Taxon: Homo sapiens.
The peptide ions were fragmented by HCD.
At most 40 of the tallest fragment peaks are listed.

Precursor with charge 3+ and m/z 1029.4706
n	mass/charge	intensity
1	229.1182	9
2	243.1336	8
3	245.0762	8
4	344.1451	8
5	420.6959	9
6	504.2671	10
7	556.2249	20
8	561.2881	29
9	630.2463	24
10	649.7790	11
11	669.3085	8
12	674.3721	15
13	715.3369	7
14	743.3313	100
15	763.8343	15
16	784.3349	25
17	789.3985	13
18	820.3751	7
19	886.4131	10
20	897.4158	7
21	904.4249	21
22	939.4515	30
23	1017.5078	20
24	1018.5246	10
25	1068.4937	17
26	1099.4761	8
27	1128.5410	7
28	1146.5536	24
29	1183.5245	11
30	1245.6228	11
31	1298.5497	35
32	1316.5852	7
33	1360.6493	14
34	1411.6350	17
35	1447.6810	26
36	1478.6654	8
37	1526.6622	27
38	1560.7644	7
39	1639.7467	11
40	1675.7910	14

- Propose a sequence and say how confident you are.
  DGRDGELPVEDDIDLSDVELDDLGKDEL
P(correct): 90%

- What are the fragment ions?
  int. VE at 229.12 | y2-H2O at 243.13 | int. ED at 245.08 | int. VED at 344.15 | b8++ at 420.70 | y4 at 504.27 | int. PVEDD at 556.22 | y5 at 561.29 | b6 at 630.25 | b12++ at 649.78 | int. PVEDDI at 669.31 | y6 at 674.37 | y13-H2O++ at 715.34 | b7 at 743.33 | b14++ at 763.83 | y7 at 789.40 | b15++ at 820.38 | y8-H2O at 886.41 | y8 at 904.42 | b9 at 939.45 | y9 at 1017.51 | b10 at 1068.49 | y10-H2O at 1128.54 | y10 at 1146.55 | b11 at 1183.52 | y11 at 1245.62 | b12 at 1298.55 | y12 at 1360.65 | b13 at 1411.64 | y13 at 1447.68 | b14 at 1526.66 | y14 at 1560.76 | b15 at 1639.75 | y15 at 1675.79